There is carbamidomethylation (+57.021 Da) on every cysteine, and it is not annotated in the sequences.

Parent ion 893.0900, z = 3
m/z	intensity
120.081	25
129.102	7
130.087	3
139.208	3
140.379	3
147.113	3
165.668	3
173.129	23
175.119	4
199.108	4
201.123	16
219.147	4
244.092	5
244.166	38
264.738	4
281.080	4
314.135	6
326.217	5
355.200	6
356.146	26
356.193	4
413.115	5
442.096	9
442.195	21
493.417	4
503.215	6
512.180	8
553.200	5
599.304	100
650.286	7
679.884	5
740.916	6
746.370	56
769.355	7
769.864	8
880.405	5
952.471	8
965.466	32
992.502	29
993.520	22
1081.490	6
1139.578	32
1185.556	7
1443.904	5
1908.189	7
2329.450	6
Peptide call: TVLVAHNDDPTDQMFVFFPEEPK via the M+1 peak, probability 85%
Chemical formula: C122H178N28O38S | Matched intensity: 75% | Bonds covered: 8 of 22 | Taxon: Homo sapiens | Neutral mass: 2676.248 Da (M+1 peak)
Interpreted peaks: {"Imm-F": 120.081, "y1-H2O": 129.102, "y1-NH3": 130.087, "y1": 147.113, "a2": 173.129, "internal-PT": 199.108, "b2": 201.123, "internal-DQ": 244.092, "y2": 244.166, "internal-DPT": 314.135, "y3-H2O": 355.200, "internal-PEE": 356.146, "internal-PTDQ": 442.195, "internal-FPEE": 503.215, "y5": 599.304, "y6": 746.370, "b14^2+": 769.355, "b14^2+ isotope": 769.864, "b9": 965.466, "y8": 992.502, "y9": 1139.578}

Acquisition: Taxon: Homo sapiens. Ion dissociation was performed by HCD.